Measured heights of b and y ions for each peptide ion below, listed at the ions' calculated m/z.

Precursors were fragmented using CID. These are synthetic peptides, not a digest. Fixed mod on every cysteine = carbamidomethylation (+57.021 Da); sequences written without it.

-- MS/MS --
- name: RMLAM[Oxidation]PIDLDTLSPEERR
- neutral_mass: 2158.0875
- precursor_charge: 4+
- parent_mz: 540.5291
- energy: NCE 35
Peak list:
166.114;0.003 (y(2) 2+)
175.119;0.031 (y(1))
197.107;0.002 (y(4) 3+)
201.120;0.007 (b(3) 2+)
229.458;0.008 (y(5) 3+)
230.635;0.003 (y(3) 2+)
258.468;0.002 (y(6) 3+)
288.149;0.004 (b(2))
295.156;0.005 (y(4) 2+)
296.163;0.016 (y(7) 3+)
310.156;0.058 (b(5) 2+)
331.220;0.005 (y(2))
358.683;0.128 (b(6) 2+)
368.188;0.071 (y(9) 3+)
387.199;0.018 (y(6) 2+)
401.233;0.067 (b(3))
405.882;0.007 (y(10) 3+)
415.225;0.061 (b(7) 2+)
443.741;0.017 (y(7) 2+)
444.225;0.034 (y(11) 3+)
460.263;0.010 (y(3))
472.270;0.037 (b(4))
472.738;0.037 (b(8) 2+)
481.919;0.010 (y(12) 3+)
494.265;0.059 (y(8) 2+)
514.270;1.000 (y(13) 3+)
529.280;0.071 (b(9) 2+)
551.778;0.080 (y(9) 2+)
563.282;0.007 (y(14) 3+)
586.794;0.009 (b(10) 2+)
589.305;0.005 (y(4))
608.320;0.067 (y(10) 2+)
619.305;0.351 (b(5))
624.656;0.007 (y(16) 3+)
637.318;0.024 (b(11) 2+)
662.333;0.007 (b(17) 3+)
665.833;0.441 (y(11) 2+)
686.358;0.004 (y(5))
693.860;0.013 (b(12) 2+)
716.358;0.008 (b(6))
722.376;0.090 (y(12) 2+)
737.376;0.010 (b(13) 2+)
770.902;0.659 (y(13) 2+)
773.390;0.005 (y(6))
785.902;0.001 (b(14) 2+)
829.442;0.010 (b(7))
844.420;0.002 (y(14) 2+)
850.423;0.002 (b(15) 2+)
886.474;0.002 (y(7))
914.945;0.004 (b(16) 2+)
936.480;0.001 (y(16) 2+)
944.469;0.012 (b(8))

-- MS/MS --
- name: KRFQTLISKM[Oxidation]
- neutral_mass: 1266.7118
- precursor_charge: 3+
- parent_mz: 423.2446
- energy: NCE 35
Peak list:
143.105;0.004 (b(2) 2+)
166.053;0.130 (y(1))
191.094;0.004 (y(3) 2+)
247.636;0.064 (y(4) 2+)
280.669;0.030 (b(4) 2+)
285.203;0.034 (b(2))
294.148;0.107 (y(2))
304.178;0.035 (y(5) 2+)
331.193;0.039 (b(5) 2+)
354.702;0.004 (y(6) 2+)
381.180;0.486 (y(3))
387.735;0.204 (b(6) 2+)
418.731;0.010 (y(7) 2+)
432.272;0.028 (b(3))
444.277;0.060 (b(7) 2+)
487.793;0.038 (b(8) 2+)
492.265;0.012 (y(8) 2+)
494.264;1.000 (y(4))
551.840;0.233 (b(9) 2+)
560.330;0.206 (b(4))
570.316;0.123 (y(9) 2+)
607.348;0.168 (y(5))
661.378;0.031 (b(5))
708.396;0.063 (y(6))
774.462;0.036 (b(6))
836.455;0.001 (y(7))
887.546;0.043 (b(7))
974.578;0.016 (b(8))

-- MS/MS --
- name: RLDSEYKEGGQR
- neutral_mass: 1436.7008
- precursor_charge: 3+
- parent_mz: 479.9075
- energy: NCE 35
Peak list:
152.092;0.001 (y(2) 2+)
175.119;0.040 (y(1))
180.603;0.002 (y(3) 2+)
193.113;0.004 (b(3) 2+)
209.114;0.002 (y(4) 2+)
270.192;0.016 (b(2))
273.635;0.008 (y(5) 2+)
301.151;0.001 (b(5) 2+)
303.178;0.010 (y(2))
337.683;0.170 (y(6) 2+)
360.199;0.066 (y(3))
385.219;0.275 (b(3))
417.220;0.644 (y(4))
419.214;0.838 (y(7) 2+)
446.730;0.013 (b(7) 2+)
472.251;0.044 (b(4))
483.736;0.002 (y(8) 2+)
511.251;0.316 (b(8) 2+)
527.252;0.407 (y(9) 2+)
539.762;0.041 (b(9) 2+)
546.263;1.000 (y(5))
568.273;0.006 (b(10) 2+)
584.765;0.030 (y(10) 2+)
601.294;0.921 (b(5))
632.302;0.015 (b(11) 2+)
641.307;0.032 (y(11) 2+)
674.358;0.097 (y(6))
764.357;0.595 (b(6))
837.421;0.013 (y(7))
892.452;0.091 (b(7))
966.464;0.001 (y(8))
1021.495;0.001 (b(8))
1053.496;0.001 (y(9))
1078.516;0.001 (b(9))
1135.538;0.001 (b(10))
1168.523;0.001 (y(10))

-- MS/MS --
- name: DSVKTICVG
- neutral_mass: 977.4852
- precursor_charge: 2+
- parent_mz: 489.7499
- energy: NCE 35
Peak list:
175.108;0.099 (y(2))
203.066;0.026 (b(2))
266.142;0.001 (b(5) 2+)
302.135;0.032 (b(3))
335.138;0.143 (y(3))
339.186;0.001 (y(6) 2+)
388.720;0.036 (y(7) 2+)
402.700;0.225 (b(7) 2+)
430.230;0.040 (b(4))
432.236;0.026 (y(8) 2+)
448.222;0.021 (y(4))
452.234;1.000 (b(8) 2+)
531.277;0.025 (b(5))
549.270;0.062 (y(5))
644.361;0.159 (b(6))
677.365;0.167 (y(6))
776.433;0.077 (y(7))
804.392;0.464 (b(7))
903.460;0.001 (b(8))

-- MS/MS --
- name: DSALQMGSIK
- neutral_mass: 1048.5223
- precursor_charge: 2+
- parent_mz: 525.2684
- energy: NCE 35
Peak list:
203.066;0.079 (b(2))
260.197;0.052 (y(2))
274.103;0.285 (b(3))
332.178;0.014 (y(6) 2+)
347.229;0.191 (y(3))
387.187;0.395 (b(4))
404.250;0.300 (y(4))
424.239;0.226 (y(8) 2+)
467.755;0.049 (y(9) 2+)
515.246;0.211 (b(5))
535.291;0.507 (y(5))
646.286;0.182 (b(6))
663.349;1.000 (y(6))
703.308;0.126 (b(7))
776.433;0.568 (y(7))
790.340;0.111 (b(8))
847.471;0.323 (y(8))
903.424;0.103 (b(9))
934.503;0.001 (y(9))

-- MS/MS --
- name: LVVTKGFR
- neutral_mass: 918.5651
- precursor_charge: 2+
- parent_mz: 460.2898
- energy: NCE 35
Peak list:
175.119;0.024 (y(1))
213.160;0.314 (b(2))
254.156;0.033 (y(4) 2+)
271.189;0.001 (b(5) 2+)
304.679;0.065 (y(5) 2+)
312.228;0.055 (b(3))
322.187;0.023 (y(2))
354.214;1.000 (y(6) 2+)
373.234;0.002 (b(7) 2+)
379.209;0.348 (y(3))
403.748;0.258 (y(7) 2+)
413.276;0.060 (b(4))
507.304;0.241 (y(4))
541.371;0.016 (b(5))
598.392;0.008 (b(6))
608.352;0.552 (y(5))
707.420;0.795 (y(6))
745.461;0.015 (b(7))
806.488;0.020 (y(7))

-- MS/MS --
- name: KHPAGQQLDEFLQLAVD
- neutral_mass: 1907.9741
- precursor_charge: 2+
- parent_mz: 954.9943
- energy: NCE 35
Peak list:
266.161;0.001 (b(2))
304.150;0.002 (y(3))
363.214;0.002 (b(3))
417.234;0.019 (y(4))
434.251;0.010 (b(4))
488.254;0.003 (b(9) 2+)
491.272;0.007 (b(5))
545.293;0.025 (y(5))
552.775;0.005 (b(10) 2+)
619.331;0.039 (b(6))
626.309;0.014 (b(11) 2+)
658.377;0.012 (y(6))
682.852;0.062 (b(12) 2+)
746.881;0.144 (b(13) 2+)
747.390;0.219 (b(7))
803.423;0.349 (b(14) 2+)
805.445;0.248 (y(7))
838.941;0.788 (b(15) 2+)
860.474;0.071 (b(8))
888.476;1.000 (b(16) 2+)
934.488;0.015 (y(8))
975.501;0.095 (b(9))
1049.515;0.005 (y(9))
1104.543;0.062 (b(10))
1162.599;0.005 (y(10))
1251.612;0.067 (b(11))
1290.658;0.006 (y(11))
1364.696;0.107 (b(12))
1418.716;0.004 (y(12))
1475.738;0.009 (y(13))
1492.754;0.068 (b(13))
1546.775;0.002 (y(14))
1605.838;0.007 (b(14))
1643.828;0.057 (y(15))
1676.875;0.002 (b(15))
1780.886;0.001 (y(16))

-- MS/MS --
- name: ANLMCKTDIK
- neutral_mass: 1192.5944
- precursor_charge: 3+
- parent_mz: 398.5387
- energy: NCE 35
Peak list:
147.113;0.042 (y(1))
186.087;0.261 (b(2))
188.116;0.002 (y(3) 2+)
238.639;0.009 (y(4) 2+)
260.197;0.784 (y(2))
299.171;0.127 (b(3))
302.687;0.051 (y(5) 2+)
359.672;0.027 (b(6) 2+)
375.224;0.067 (y(3))
382.702;0.508 (y(6) 2+)
410.196;0.006 (b(7) 2+)
430.212;0.025 (b(4))
448.222;0.444 (y(7) 2+)
467.710;0.548 (b(8) 2+)
476.271;0.063 (y(4))
504.764;1.000 (y(8) 2+)
524.252;0.032 (b(9) 2+)
561.786;0.425 (y(9) 2+)
590.242;0.017 (b(5))
604.366;0.005 (y(5))
718.337;0.006 (b(6))
764.397;0.012 (y(6))
895.438;0.001 (y(7))
934.412;0.003 (b(8))

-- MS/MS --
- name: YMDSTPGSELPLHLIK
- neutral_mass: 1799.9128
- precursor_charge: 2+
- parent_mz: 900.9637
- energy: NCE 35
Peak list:
260.197;0.010 (y(2))
295.111;0.023 (b(2))
373.281;0.045 (y(3))
410.138;0.162 (b(3))
497.170;0.028 (b(4))
510.340;0.165 (y(4))
525.321;0.008 (y(9) 2+)
598.218;0.076 (b(5))
602.358;0.117 (y(11) 2+)
623.424;0.184 (y(5))
696.398;0.059 (y(13) 2+)
714.827;0.030 (b(13) 2+)
720.477;0.214 (y(6))
753.912;0.076 (y(14) 2+)
771.369;0.037 (b(14) 2+)
819.432;0.057 (y(15) 2+)
827.911;0.053 (b(15) 2+)
833.561;0.141 (y(7))
839.324;0.093 (b(8))
962.603;0.062 (y(8))
968.367;0.010 (b(9))
1049.635;0.028 (y(9))
1081.451;0.037 (b(10))
1106.657;0.044 (y(10))
1178.503;0.023 (b(11))
1203.710;1.000 (y(11))
1291.588;0.008 (b(12))
1304.757;0.030 (y(12))
1391.789;0.042 (y(13))
1428.646;0.013 (b(13))
1506.816;0.041 (y(14))
1541.730;0.057 (b(14))
1637.857;0.005 (y(15))
1654.815;0.080 (b(15))

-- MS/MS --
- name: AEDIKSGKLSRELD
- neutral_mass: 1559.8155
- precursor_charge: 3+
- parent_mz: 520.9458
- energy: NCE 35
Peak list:
201.087;0.133 (b(2))
247.129;0.009 (y(2))
279.150;0.002 (b(5) 2+)
310.156;0.007 (y(5) 2+)
316.114;0.102 (b(3))
351.177;0.001 (b(7) 2+)
366.698;0.078 (y(6) 2+)
376.171;0.004 (y(3))
415.224;0.013 (b(8) 2+)
429.198;0.022 (b(4))
430.745;0.015 (y(7) 2+)
459.256;0.023 (y(8) 2+)
471.766;0.046 (b(9) 2+)
502.772;0.236 (y(9) 2+)
515.282;0.001 (b(10) 2+)
532.273;0.022 (y(4))
557.293;0.044 (b(5))
566.820;0.352 (y(10) 2+)
593.333;0.013 (b(11) 2+)
619.305;0.198 (y(5))
623.362;0.448 (y(11) 2+)
644.325;0.014 (b(6))
657.854;0.047 (b(12) 2+)
680.875;1.000 (y(12) 2+)
701.346;0.012 (b(7))
714.396;0.140 (b(13) 2+)
732.389;0.155 (y(6))
745.396;0.211 (y(13) 2+)
829.441;0.054 (b(8))
860.484;0.005 (y(7))
917.505;0.017 (y(8))
942.525;0.050 (b(9))
1004.537;0.034 (y(9))
1029.557;0.001 (b(10))
1132.632;0.002 (y(10))

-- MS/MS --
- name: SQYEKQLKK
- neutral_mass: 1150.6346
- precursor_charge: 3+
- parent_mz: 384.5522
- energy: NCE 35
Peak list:
138.108;0.003 (y(2) 2+)
147.113;0.137 (y(1))
216.098;0.187 (b(2))
258.679;0.028 (y(4) 2+)
275.208;0.032 (y(2))
318.653;0.033 (b(5) 2+)
322.726;0.146 (y(5) 2+)
379.161;1.000 (b(3))
387.248;0.001 (y(6) 2+)
388.292;0.020 (y(3))
439.224;0.072 (b(7) 2+)
468.779;0.967 (y(7) 2+)
503.272;0.432 (b(8) 2+)
508.204;0.054 (b(4))
516.350;0.034 (y(4))
532.809;0.064 (y(8) 2+)
636.299;0.011 (b(5))
644.445;0.027 (y(5))
764.357;0.005 (b(6))
773.488;0.007 (y(6))
877.441;0.015 (b(7))

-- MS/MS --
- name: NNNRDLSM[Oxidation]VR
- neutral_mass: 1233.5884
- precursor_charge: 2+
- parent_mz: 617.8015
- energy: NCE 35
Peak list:
175.119;0.191 (y(1))
229.093;0.150 (b(2))
274.187;0.239 (y(2))
307.636;0.029 (b(5) 2+)
311.173;0.028 (y(5) 2+)
343.136;0.108 (b(3))
364.178;0.059 (b(6) 2+)
421.223;0.198 (y(3))
481.211;0.247 (b(8) 2+)
499.237;0.777 (b(4))
503.759;0.339 (y(8) 2+)
508.255;0.660 (y(4))
530.746;0.260 (b(9) 2+)
560.780;0.868 (y(9) 2+)
614.264;0.339 (b(5))
621.339;1.000 (y(5))
727.348;0.448 (b(6))
736.366;0.812 (y(6))
814.380;0.322 (b(7))
892.467;0.043 (y(7))
961.416;0.439 (b(8))
1006.510;0.039 (y(8))
1060.484;0.965 (b(9))

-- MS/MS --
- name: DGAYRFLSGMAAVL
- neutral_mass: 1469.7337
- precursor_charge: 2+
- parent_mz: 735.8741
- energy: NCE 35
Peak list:
231.170;0.026 (y(2))
244.093;0.004 (b(3))
302.207;0.016 (y(3))
373.245;0.029 (y(4))
407.156;0.008 (b(4))
412.208;0.004 (b(7) 2+)
455.725;0.006 (b(8) 2+)
484.235;0.005 (b(9) 2+)
504.285;0.028 (y(5))
532.800;0.012 (y(10) 2+)
561.307;0.023 (y(6))
563.257;0.049 (b(5))
585.274;0.145 (b(11) 2+)
620.793;0.982 (b(12) 2+)
648.339;0.082 (y(7))
670.327;1.000 (b(13) 2+)
678.361;0.086 (y(13) 2+)
710.326;0.025 (b(6))
761.423;0.004 (y(8))
823.410;0.108 (b(7))
908.491;0.020 (y(9))
910.442;0.064 (b(8))
967.463;0.046 (b(9))
1064.592;0.007 (y(10))
1098.504;0.107 (b(10))
1169.541;0.059 (b(11))
1227.655;0.012 (y(11))
1240.578;0.159 (b(12))
1298.693;0.001 (y(12))
1339.646;0.008 (b(13))

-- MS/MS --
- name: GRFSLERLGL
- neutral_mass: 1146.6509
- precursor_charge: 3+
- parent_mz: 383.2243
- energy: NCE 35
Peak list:
132.102;0.049 (y(1))
181.103;0.001 (b(3) 2+)
189.123;0.082 (y(2))
214.130;0.010 (b(2))
224.619;0.038 (b(4) 2+)
281.161;0.673 (b(5) 2+)
294.179;0.116 (y(5) 2+)
302.207;0.096 (y(3))
345.682;0.218 (b(6) 2+)
350.721;0.104 (y(6) 2+)
361.198;0.041 (b(3))
394.237;0.002 (y(7) 2+)
423.733;0.253 (b(7) 2+)
448.230;0.142 (b(4))
458.309;0.263 (y(4))
467.771;0.015 (y(8) 2+)
480.275;0.312 (b(8) 2+)
508.785;1.000 (b(9) 2+)
545.822;0.001 (y(9) 2+)
561.314;0.125 (b(5))
587.351;0.869 (y(5))
690.357;0.001 (b(6))
700.435;0.030 (y(6))
787.467;0.001 (y(7))